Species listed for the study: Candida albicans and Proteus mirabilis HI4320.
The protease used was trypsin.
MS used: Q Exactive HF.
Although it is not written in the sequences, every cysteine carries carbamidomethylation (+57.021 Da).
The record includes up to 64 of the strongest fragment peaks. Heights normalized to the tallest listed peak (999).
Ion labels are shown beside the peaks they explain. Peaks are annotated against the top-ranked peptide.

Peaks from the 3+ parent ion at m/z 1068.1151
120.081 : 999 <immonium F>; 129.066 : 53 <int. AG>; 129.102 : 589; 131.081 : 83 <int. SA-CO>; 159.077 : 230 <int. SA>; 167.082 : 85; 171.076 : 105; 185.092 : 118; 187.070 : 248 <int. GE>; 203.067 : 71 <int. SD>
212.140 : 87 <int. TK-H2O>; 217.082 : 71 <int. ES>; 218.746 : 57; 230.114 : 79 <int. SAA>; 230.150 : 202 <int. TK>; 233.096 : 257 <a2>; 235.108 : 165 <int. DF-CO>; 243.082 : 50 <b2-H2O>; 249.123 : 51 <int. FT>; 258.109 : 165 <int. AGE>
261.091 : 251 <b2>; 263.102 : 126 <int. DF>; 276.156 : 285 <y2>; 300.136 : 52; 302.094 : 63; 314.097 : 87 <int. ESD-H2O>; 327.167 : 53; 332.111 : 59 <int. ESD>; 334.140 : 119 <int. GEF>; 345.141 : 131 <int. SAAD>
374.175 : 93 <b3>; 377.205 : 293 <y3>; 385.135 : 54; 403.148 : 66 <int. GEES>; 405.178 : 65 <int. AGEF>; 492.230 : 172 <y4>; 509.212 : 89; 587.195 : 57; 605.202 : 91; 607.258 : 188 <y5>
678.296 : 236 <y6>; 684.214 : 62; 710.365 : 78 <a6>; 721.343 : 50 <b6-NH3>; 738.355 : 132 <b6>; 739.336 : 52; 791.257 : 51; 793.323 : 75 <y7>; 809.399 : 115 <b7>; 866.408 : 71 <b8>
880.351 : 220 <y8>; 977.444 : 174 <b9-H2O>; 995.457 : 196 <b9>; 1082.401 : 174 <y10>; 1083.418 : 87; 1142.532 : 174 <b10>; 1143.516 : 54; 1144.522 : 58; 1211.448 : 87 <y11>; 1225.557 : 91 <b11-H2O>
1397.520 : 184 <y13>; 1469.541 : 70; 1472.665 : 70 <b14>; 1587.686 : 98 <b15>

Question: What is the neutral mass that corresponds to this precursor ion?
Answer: Take the m/z, subtract 1.00728, multiply what remains by 3, and you get 3201.323 Da.

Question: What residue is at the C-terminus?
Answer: Glutamate [E].

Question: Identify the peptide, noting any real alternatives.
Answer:
#1 EMLLNHAGEFTSAADFAGEESDSDADDTKE, probability 99%

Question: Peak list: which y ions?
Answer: y2, y3, y4, y5, y6, y7, y8, y10, y11 and y13.

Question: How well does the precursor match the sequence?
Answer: Error in ppm: +0.9 (calculated m/z 1068.1141).

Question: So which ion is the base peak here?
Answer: Peak at m/z 120.081, assigned immonium F: the immonium ion of phenylalanine.